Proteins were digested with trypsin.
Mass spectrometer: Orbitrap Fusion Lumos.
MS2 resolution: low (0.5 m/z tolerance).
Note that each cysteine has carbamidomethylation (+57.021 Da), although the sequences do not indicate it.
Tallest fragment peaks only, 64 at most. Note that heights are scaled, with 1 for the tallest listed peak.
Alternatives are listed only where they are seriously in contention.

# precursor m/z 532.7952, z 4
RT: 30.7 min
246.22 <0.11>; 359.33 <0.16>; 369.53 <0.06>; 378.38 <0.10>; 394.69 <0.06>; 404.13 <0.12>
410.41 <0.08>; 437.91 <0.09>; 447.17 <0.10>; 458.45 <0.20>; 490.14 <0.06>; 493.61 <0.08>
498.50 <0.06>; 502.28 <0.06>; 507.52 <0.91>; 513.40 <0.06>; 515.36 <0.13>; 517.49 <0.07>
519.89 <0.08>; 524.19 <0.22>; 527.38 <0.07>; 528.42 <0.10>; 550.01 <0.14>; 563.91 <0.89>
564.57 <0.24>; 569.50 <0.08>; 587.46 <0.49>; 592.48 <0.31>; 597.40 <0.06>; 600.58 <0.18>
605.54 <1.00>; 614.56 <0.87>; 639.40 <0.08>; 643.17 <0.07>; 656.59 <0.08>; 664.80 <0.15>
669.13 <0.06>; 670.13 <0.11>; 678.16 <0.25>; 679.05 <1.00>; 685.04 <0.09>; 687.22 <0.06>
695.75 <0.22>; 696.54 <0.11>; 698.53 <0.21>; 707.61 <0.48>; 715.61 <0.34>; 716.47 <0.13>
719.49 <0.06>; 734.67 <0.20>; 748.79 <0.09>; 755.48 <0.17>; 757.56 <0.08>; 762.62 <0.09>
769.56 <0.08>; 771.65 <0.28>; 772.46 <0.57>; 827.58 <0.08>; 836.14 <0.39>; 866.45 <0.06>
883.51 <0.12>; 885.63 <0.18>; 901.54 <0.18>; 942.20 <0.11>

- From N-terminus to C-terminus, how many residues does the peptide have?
  Number of residues: 18.

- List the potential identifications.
  RIETVREELTEGQEVLVK
Est. probability: 0.99

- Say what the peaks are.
  246.22 [y2]; 359.33 [y3]; 378.38 [b6++]; 458.45 [y4]; 507.52 [b8++]; 528.42 [p-H2O++++]; 563.91 [b9++]; 587.46 [y5]; 605.54 [b10-H2O++]; 614.56 [b10++]; 670.13 [b11-H2O++]; 679.05 [b11++]; 698.53 [b12-H2O++ or y6-NH3]; 707.61 [b12++]; 715.61 [y6]; 716.47 [y6 isotope]; 755.48 [b6]; 762.62 [b13-H2O++]; 771.65 [b13++]; 772.46 [y7]; 836.14 [b14++]; 866.45 [b7-H2O]; 883.51 [y8-H2O]; 885.63 [b15++]; 901.54 [y8]; 942.20 [b16++]

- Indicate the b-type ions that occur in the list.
  b6, b8, b9, b10, b11, b12, b13, b14, b15 and b16.

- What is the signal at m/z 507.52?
  The peak at m/z 507.52 is b8++: the first 8 residues (RIETVREE), charge 2+.